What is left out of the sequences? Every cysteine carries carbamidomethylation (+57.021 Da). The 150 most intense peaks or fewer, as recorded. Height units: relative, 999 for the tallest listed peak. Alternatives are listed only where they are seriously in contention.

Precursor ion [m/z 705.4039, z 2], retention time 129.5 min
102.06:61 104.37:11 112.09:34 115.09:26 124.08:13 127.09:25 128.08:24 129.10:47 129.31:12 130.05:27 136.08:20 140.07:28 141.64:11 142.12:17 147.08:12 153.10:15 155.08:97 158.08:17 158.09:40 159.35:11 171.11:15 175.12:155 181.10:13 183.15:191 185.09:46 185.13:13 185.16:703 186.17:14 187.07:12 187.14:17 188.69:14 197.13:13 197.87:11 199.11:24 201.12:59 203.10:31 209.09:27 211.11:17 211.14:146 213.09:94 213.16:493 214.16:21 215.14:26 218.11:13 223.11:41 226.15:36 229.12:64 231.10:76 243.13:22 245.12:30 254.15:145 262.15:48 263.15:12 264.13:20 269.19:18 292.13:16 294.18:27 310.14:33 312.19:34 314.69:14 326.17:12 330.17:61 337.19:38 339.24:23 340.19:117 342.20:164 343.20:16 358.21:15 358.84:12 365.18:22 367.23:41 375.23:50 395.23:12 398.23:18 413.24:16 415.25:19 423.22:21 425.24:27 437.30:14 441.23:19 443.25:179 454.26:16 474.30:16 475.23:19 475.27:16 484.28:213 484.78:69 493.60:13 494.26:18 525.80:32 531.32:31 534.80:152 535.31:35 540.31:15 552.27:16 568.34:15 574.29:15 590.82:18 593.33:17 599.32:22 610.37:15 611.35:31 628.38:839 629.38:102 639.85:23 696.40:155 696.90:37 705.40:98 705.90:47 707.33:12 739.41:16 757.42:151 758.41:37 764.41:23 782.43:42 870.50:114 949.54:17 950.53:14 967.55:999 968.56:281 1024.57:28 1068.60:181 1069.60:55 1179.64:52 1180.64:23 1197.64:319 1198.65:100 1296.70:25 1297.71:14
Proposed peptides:
1. IVETPLEPGVISR (confidence 0.99)
Mods: none
Mass error: +0.5 ppm
Bonds covered: 12 of 12
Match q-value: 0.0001
Protein match: BMA-PQN-22 (Bma-pqn-22, A0A4E9ETY6)
Protein positions: 743-755
Taxon: Brugia malayi
Observed mass: 1408.793 Da
Marked peaks:
102.06,imm E
112.09,imm R-NH3
127.09,internal PG-CO
155.08,internal PG
158.09,y1-NH3
171.11,internal TP-CO
175.12,y1
181.10,internal TP-H2O
183.15,internal PL-CO
185.16,a2
186.17,a2 isotope
199.11,internal TP
201.12,internal IS
203.10,internal ET-CO
211.11,internal VE-H2O
211.14,internal PL
213.09,internal ET-H2O
213.16,b2
214.16,b2 isotope
215.14,internal LE-CO
229.12,internal VE
231.10,internal ET
243.13,internal LE
245.12,y2-NH3
254.15,internal PGV
262.15,y2
263.15,y2 isotope
294.18,internal TPL-H2O
312.19,internal TPL
314.69,y6++
330.17,internal VET
340.19,internal PLE
342.20,b3
343.20,b3 isotope
358.21,y3-NH3
367.23,internal PGVI
375.23,y3
415.25,a4
425.24,b4-H2O
441.23,internal ETPL
443.25,b4
454.26,internal PGVIS
474.30,y4
475.27,y9-H2O++
484.28,y9++
484.78,y9++ isotope
494.26,internal PLEPG
525.80,y10-H2O++
531.32,y5
534.80,y10++
535.31,y10++ isotope
540.31,b5
593.33,internal PLEPGV
599.32,y11++
610.37,y6-H2O
611.35,y6-NH3
628.38,y6
629.38,y6 isotope
639.85,y12-H2O++
696.40,precursor-H2O++
696.90,precursor-H2O++ isotope
705.40,precursor++
705.90,precursor++ isotope
739.41,y7-H2O
757.42,y7
758.41,y7 isotope
764.41,b7-H2O
782.43,b7
870.50,y8
949.54,y9-H2O
950.53,y9-H2O isotope
967.55,y9
968.56,y9 isotope
1068.60,y10
1069.60,y10 isotope
1179.64,y11-H2O
1180.64,y11-H2O isotope
1197.64,y11
1198.65,y11 isotope
1296.70,y12
1297.71,y12 isotope

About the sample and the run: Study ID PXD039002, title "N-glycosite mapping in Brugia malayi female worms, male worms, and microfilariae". Organism of origin: Brugia malayi. The sample: material: whole worms; time: adult male; treatment: PNGase F deglycosylation in 18O water; extract: total tryptic peptides (no enrichment). Protein digestion was performed with trypsin. Acquisition instrument: Q Exactive.